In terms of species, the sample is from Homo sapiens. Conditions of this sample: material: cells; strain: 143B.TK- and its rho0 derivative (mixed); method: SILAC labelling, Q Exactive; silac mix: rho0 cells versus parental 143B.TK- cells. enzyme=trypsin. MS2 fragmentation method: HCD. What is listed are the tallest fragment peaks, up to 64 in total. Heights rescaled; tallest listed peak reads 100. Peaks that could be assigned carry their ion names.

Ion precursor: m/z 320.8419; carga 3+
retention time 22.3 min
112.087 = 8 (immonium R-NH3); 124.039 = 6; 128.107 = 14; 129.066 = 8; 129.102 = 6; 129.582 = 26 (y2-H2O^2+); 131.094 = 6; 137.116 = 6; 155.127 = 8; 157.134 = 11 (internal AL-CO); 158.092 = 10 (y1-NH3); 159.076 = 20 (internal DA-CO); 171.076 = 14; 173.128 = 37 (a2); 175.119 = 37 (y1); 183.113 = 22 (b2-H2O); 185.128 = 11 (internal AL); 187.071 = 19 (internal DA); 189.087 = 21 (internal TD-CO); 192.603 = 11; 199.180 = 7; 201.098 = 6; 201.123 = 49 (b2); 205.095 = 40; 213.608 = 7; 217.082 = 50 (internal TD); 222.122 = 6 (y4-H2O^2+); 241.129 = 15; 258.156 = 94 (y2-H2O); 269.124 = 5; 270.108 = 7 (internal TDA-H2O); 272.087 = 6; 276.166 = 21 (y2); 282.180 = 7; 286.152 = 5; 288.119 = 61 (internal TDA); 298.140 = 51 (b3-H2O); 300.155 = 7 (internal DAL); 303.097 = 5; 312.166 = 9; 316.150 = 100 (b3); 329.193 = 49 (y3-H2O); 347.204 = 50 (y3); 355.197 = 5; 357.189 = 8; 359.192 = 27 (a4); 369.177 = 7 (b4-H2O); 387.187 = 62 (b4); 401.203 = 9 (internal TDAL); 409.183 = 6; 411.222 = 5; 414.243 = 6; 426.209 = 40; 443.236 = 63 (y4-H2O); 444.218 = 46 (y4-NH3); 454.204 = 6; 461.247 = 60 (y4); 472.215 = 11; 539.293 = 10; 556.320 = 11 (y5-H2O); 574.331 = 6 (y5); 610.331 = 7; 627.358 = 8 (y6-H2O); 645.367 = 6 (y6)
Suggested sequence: VTDALNATR (confidence 0.99)
Chemical formula: C39H69N13O15; Theoretical neutral mass: 959.5036 Da; Precursor mass error: +0.3 ppm; Cleavages seen: 7 of 8; Taxon: Homo sapiens; Stretches of unproven order: V1-T2